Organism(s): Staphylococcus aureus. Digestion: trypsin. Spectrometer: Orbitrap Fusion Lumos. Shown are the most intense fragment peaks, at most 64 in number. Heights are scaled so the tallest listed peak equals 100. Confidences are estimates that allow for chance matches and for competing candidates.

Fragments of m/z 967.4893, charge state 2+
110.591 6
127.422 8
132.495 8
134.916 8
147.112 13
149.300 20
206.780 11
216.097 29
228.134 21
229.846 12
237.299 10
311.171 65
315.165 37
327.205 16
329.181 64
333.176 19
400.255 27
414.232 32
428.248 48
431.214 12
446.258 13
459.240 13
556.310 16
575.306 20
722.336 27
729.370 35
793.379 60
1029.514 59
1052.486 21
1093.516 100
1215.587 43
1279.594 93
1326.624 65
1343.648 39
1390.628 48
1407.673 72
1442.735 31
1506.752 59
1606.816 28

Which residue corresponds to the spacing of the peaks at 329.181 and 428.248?
That is a gap of 99.067, so it matches valine (V) (residue mass 99.068).

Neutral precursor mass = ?
1932.964 Da = 2 × (m/z − 1.00728).

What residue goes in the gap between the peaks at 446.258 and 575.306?
The residue mass of glutamate (E) is 129.043, which matches the gap of 129.048.

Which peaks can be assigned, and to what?
147.11 y(1) +K, 333.18 y(3) +AD, 446.26 y(4) +I, 575.31 y(5) +E, 722.34 y(6) +M(ox), 793.38 y(7) +A, 1093.52 y(10) +SNV, 1279.59 y(11) +W, 329.18 b(3) +ISQ, 428.25 b(4) +V, 315.17 y(3)-H2O, 1029.51 y(10)-CH4SO, 1343.65 y(12)-CH4SO, 1390.63 y(12)-NH3, 311.17 b(3)-H2O, 400.26 a(4), 216.10 internal SQ, 228.13 internal QV, 414.23 internal SQVV

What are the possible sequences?
ISQVVQWSNVAM(ox)EIADK
Confidence: 0.99

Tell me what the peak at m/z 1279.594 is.
Assignment for m/z 1279.594: y(11), i.e. the last 11 residues (WSNVAMEIADK), charge 1+.